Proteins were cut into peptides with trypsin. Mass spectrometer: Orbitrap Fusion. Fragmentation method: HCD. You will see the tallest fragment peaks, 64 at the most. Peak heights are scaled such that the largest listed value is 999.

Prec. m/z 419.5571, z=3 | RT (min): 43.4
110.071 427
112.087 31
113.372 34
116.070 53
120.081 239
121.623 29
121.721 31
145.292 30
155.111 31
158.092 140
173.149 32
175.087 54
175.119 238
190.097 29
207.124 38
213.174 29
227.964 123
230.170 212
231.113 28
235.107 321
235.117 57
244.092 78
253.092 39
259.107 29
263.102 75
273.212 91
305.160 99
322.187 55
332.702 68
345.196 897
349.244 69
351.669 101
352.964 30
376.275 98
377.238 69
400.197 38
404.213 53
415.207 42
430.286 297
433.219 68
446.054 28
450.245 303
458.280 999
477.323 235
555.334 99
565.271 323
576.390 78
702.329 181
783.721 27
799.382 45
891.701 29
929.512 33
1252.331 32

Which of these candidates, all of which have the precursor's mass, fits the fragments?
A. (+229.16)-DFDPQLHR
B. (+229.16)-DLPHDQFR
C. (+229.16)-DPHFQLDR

(+229.16)-DLPHDQFR, choice B. For the b and y ions, the match counts are 2 for A, 12 for B and 2 for C.

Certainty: very strong, 99%
Peak annotations:
110.071 → imm. H
112.087 → imm. R-NH3
120.081 → imm. F
158.092 → y1-NH3
175.119 → y1
207.124 → internal PH-CO
230.170 → cleaved tag
235.117 → internal PH
244.092 → internal DQ
253.092 → internal HD
305.160 → y2-NH3
322.187 → y2
345.196 → b1
351.669 → y5^2+
400.197 → y6^2+
404.213 → b5^2+
430.286 → a2
433.219 → y3-NH3
450.245 → y3
458.280 → b2
555.334 → b3
565.271 → y4
702.329 → y5
799.382 → y6